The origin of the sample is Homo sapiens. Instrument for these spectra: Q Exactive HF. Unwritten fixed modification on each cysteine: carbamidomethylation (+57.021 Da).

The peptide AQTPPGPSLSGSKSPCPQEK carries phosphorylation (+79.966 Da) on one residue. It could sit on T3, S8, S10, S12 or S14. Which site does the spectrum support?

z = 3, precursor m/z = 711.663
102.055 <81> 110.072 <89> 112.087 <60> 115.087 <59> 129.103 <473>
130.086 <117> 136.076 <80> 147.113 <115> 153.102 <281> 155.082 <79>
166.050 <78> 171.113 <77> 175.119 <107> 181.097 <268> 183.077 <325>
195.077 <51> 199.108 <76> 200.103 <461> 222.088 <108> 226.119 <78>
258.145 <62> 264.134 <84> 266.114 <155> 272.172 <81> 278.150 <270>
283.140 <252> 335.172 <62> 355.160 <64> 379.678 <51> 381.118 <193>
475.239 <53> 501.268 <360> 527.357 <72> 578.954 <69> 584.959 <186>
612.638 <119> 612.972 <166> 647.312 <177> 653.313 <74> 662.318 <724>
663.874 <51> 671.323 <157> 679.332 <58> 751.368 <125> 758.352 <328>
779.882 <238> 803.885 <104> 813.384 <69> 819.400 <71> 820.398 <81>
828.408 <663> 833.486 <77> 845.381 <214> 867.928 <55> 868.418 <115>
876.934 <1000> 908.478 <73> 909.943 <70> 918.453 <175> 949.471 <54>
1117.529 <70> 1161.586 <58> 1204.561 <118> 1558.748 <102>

Evidence: y15 2+ at 779.882, y16 2+ at 828.408 and y17 2+ at 876.934. Fits T3. Does not fit S8. Evidence: y15 2+ at 779.882, y16 2+ at 828.408 and y17 2+ at 876.934. Fits T3. Does not fit S10. Take y15 2+ at 779.882, y16 2+ at 828.408 and y17 2+ at 876.934: this evidence fits T3 and not S12. The position is T3, as in AQT(+79.97)PPGPSLSGSKSPCPQEK.

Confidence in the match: 99%
Ion assignments: 147.113 y1; 501.268 y4; 758.352 y6; 379.678 y6 2+; 845.381 y7; 1117.529 y10; 1204.561 y11; 751.368 y14 2+; 1558.748 y15; 779.882 y15 2+; 828.408 y16 2+; 876.934 y17 2+; 584.959 y17 3+; 200.103 b2; 381.118 b3; 129.103 y1-H2O; 130.086 y1-NH3; 258.145 y2-H2O; 819.400 y16-H2O 2+; 867.928 y17-H2O 2+; 868.418 y17-NH3 2+; 183.077 b2-NH3; 283.140 b3-H3PO4; 155.082 int. PG; 226.119 int. PQ; 355.160 int. PQE; 102.055 immonium E